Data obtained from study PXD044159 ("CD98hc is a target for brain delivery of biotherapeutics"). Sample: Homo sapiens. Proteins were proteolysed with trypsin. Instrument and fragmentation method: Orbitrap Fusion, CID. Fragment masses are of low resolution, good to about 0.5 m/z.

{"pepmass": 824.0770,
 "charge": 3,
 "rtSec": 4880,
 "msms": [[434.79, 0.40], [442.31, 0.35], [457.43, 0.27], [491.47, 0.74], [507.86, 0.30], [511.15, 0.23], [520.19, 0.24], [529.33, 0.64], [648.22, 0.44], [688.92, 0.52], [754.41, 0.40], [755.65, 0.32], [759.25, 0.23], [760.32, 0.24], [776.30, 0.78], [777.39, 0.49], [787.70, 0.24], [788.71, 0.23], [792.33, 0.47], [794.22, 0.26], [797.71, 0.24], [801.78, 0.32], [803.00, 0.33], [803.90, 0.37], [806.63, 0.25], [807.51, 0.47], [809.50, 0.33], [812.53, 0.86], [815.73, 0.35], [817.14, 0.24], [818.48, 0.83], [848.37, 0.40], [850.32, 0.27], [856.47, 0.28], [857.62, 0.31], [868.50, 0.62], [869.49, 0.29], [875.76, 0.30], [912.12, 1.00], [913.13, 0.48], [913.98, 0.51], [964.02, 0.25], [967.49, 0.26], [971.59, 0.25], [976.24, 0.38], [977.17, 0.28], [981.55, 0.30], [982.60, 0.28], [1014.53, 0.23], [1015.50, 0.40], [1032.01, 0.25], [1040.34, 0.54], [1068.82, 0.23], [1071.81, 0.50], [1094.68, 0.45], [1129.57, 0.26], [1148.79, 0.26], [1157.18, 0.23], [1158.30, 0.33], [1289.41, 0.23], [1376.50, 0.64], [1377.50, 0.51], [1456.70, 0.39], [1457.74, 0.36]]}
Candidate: (tmt)-VLSPQNLLSC(cam)DTHQQQGC(cam)R (confidence 0.99)
Mods: a TMT 6/10/11-plex tag on the N-terminus, carbamidomethylation on C10 and carbamidomethylation on C18 | Calculated monoisotopic mass: 2469.2056 Da | Precursor error: +1.5 ppm | From protein: Tubulointerstitial nephritis antigen-like (TINAGL1, Q9GZM7)
Annotation: b2 442.31, y7 2+ 457.43, y8 2+ 507.86, y4 520.19, b3 529.33, y5 648.22, y11 2+ 688.92, b5 754.41, y6-NH3 759.25, y6 776.30, y6 iso1 777.39, y13 2+ 801.78, b13 2+ 848.37, b6 868.50, b6 iso1 869.49, b14 2+ 912.12, b15-NH3 2+ or b15-H2O 2+ 967.49, y16 2+ 971.59, b15 2+ 976.24, b7 981.55, y8 1014.53, b16 2+ 1040.34, b17 2+ 1068.82, y18 2+ 1071.81, b8 1094.68, y9 1129.57, b18 2+ 1148.79, y10 1289.41, y11 1376.50, y11 iso1 1377.50, b11 1456.70, b11 iso1 1457.74